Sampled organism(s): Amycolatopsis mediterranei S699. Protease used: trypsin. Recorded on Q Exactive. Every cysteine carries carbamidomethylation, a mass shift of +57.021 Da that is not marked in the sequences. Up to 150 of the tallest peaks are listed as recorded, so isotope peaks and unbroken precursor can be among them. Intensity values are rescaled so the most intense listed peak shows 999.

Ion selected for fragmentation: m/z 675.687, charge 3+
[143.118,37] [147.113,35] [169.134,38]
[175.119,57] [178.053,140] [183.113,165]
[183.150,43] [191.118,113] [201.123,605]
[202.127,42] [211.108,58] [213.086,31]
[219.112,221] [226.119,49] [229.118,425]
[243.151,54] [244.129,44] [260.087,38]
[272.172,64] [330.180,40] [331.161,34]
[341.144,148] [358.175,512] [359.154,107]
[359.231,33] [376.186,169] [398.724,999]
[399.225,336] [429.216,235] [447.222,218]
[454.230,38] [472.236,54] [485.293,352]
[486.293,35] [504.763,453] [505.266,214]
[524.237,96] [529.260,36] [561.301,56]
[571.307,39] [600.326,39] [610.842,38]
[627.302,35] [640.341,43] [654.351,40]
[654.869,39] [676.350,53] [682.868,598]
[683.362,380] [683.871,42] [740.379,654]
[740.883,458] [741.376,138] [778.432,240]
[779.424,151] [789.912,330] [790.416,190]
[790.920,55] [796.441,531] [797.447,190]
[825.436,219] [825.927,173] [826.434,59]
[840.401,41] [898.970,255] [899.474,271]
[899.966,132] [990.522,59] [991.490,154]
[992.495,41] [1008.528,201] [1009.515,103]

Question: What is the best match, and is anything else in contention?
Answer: EVFAVDGSVIPDPVDGRPR
Confidence: very high

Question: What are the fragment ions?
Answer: 175.119 [y1 +R] | 272.172 [y2 +P] | 485.293 [y4 +GR] | 243.151 [y4 2+] | 600.326 [y5 +D] | 796.441 [y7 +PV] | 398.724 [y7 2+] | 1008.528 [y9 +PD] | 504.763 [y9 2+] | 561.301 [y10 2+ +I] | 610.842 [y11 2+ +V] | 654.351 [y12 2+ +S] | 682.868 [y13 2+ +G] | 740.379 [y14 2+ +D] | 789.912 [y15 2+ +V] | 825.436 [y16 2+ +A] | 898.970 [y17 2+ +F] | 229.118 [b2 +EV] | 376.186 [b3 +F] | 447.222 [b4 +A] | 778.432 [y7-H2O] | 779.424 [y7-NH3] | 990.522 [y9-H2O] | 991.490 [y9-NH3] | 211.108 [b2-H2O] | 358.175 [b3-H2O] | 429.216 [b4-H2O] | 201.123 [a2] | 191.118 [internal-FA-CO] | 213.086 [internal-PD] | 219.112 [internal-FA] | 226.119 [internal-GSV-H2O] | 244.129 [internal-GSV] | 260.087 [internal-DGS] | 359.154 [internal-VDGS] | 524.237 [internal-PDPVD] | 202.127 [a2 13C] | 399.225 [y7 2+ 13C] | 486.293 [y4 13C] | 505.266 [y9 2+ 13C] | 740.883 [y14 2+ 13C] | 790.416 [y15 2+ 13C] | 790.920 [y15 2+ 13C2] | 797.447 [y7 13C] | 899.474 [y17 2+ 13C] | 992.495 [y9-NH3 13C]